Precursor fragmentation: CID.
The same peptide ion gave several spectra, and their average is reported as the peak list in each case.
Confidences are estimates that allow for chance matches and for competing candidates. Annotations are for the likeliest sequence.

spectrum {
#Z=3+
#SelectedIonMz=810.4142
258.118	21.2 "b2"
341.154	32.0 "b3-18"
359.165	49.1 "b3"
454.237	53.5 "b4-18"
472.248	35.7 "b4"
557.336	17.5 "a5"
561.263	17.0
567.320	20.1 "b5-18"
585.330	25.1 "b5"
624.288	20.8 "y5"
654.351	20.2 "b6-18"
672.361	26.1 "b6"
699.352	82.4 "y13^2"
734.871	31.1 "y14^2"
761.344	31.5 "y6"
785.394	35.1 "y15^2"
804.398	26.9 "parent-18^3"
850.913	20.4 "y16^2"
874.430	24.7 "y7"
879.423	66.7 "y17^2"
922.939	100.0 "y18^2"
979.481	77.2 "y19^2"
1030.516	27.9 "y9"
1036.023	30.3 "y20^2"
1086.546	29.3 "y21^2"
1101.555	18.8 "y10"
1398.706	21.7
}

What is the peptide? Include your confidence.
AWTILSGMTAPQAAGVIHSDFQK
Reliability: very strong, 99%
Other candidates: nothing close

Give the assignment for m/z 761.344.
Peak at m/z 761.344, assigned y6: the last 6 residues (HSDFQK), charge 1+.

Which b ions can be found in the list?
b2, b3, b4, b5 and b6.

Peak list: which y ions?
y5, y6, y7, y9, y10, y13, y14, y15, y16, y17, y18, y19, y20 and y21.

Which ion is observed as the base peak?
Ion: y18^2. m/z: 922.939. Corresponds to the last 18 residues (SGMTAPQAAGVIHSDFQK), charge 2+.